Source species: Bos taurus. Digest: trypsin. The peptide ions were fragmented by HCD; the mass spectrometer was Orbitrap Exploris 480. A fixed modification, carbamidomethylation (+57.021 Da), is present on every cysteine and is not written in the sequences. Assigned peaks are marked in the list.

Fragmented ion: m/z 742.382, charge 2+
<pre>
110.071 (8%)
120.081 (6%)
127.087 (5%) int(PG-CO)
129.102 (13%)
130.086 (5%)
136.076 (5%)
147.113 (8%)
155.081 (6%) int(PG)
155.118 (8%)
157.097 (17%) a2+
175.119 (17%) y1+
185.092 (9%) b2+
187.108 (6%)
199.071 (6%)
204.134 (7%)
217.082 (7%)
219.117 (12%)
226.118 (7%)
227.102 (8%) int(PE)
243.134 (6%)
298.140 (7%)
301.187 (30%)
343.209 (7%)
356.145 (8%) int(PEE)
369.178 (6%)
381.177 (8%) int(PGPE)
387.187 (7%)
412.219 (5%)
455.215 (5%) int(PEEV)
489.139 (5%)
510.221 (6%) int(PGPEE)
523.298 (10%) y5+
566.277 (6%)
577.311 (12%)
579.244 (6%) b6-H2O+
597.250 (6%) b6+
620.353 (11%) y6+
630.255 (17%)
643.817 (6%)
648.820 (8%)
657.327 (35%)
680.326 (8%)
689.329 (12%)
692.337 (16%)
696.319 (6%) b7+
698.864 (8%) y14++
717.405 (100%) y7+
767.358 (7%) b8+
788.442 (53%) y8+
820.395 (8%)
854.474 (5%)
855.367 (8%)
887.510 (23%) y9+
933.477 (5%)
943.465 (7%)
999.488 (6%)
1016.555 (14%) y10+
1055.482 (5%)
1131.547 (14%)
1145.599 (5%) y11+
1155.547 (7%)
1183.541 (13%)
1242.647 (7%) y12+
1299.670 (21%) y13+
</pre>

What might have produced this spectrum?
SPGPEEVAPPPPGPR (confidence 99%)

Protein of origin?
G protein regulated inducer of neurite outgrowth 1 (GPRIN1, F1N748), residues 726 to 740.